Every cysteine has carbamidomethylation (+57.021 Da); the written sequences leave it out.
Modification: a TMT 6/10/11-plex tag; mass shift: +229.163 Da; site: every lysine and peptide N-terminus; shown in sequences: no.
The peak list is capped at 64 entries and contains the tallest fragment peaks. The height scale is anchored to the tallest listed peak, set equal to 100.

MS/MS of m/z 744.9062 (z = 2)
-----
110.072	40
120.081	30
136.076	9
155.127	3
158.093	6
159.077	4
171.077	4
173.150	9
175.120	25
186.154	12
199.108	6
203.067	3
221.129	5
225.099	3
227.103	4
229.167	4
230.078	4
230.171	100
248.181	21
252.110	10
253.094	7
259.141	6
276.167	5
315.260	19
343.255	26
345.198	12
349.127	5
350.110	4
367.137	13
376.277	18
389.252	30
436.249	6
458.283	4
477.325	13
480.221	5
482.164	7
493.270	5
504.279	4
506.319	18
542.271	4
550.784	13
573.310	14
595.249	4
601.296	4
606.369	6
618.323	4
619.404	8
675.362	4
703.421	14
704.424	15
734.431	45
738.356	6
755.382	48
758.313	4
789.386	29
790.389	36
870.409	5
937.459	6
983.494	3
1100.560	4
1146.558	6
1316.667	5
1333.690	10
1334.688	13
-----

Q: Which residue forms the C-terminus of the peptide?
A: Arginine, R.

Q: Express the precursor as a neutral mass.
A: Evaluating 2 × (m/z − 1.00728) gives 1487.798 Da.

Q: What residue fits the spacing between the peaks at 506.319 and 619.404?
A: Subtraction gives 113.085, which matches the residue mass of leucine or isoleucine (L/I) (113.084).

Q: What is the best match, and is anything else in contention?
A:
1) LYLDHNN(+0.98)LTR: almost certain, 99%

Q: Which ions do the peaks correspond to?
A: cleaved tag = 230.171; y6 = 755.382; b4 = 734.431; Imm-H = 110.072; y3 = 389.252; b1 = 343.255; y1 = 175.120; a1 = 315.260; b2 = 506.319; internal DHN = 367.137; b7(2+) = 550.784; internal HN = 252.110; Imm-Y = 136.076; b3 = 619.404; internal DH = 253.094; internal DHNN(+0.98) = 482.164; b5(2+) = 436.249; y2-NH3 = 259.141; y9 = 1146.558; y1-NH3 = 158.093; y6-NH3 = 738.356; y2 = 276.167; internal LDHN = 480.221; b6(2+) = 493.270; y7 = 870.409; b7-NH3(2+) = 542.271; y4 = 504.279; internal NN(+0.98) = 230.078; b7 = 1100.560; y5 = 618.323; y5-NH3 = 601.296; internal DH-CO = 225.099; y8 = 983.494

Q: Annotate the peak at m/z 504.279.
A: At m/z 504.279: y4, corresponding to the last 4 residues (NLTR), charge 1+.

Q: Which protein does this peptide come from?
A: Fibromodulin (Fmod, P50608), residues 160 to 169.